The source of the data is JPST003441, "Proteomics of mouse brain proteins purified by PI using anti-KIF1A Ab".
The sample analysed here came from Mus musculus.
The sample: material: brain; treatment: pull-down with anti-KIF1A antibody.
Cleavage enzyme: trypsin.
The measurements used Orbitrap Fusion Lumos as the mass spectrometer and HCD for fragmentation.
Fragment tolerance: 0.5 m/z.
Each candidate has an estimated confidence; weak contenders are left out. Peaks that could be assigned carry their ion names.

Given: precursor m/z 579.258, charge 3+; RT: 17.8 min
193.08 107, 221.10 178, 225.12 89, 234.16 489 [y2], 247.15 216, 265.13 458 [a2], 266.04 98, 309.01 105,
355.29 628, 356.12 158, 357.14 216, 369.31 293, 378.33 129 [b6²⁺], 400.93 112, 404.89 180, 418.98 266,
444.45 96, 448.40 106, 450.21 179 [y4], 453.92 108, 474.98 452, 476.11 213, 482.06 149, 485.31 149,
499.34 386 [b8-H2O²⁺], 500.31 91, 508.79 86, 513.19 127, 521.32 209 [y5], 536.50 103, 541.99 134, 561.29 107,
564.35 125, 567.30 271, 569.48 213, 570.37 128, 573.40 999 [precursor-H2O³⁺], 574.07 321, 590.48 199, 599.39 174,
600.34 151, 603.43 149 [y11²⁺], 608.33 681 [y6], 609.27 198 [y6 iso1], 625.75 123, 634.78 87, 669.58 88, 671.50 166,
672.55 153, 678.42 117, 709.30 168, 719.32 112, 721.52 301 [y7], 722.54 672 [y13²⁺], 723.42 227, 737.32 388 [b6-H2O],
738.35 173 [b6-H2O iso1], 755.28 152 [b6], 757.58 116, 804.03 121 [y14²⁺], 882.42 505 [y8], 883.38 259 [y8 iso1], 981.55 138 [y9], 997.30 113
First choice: EYTHSHVC(+58.01)ISASESK
Probability correct: 99%
Mods: carboxymethylation on C8
Theoretical neutral mass: 1734.7519 Da
Bonds covered: 10 of 14
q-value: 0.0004
Protein match: Kinesin-like protein KIF1A (Kif1a, P33173)
Organism: Mus musculus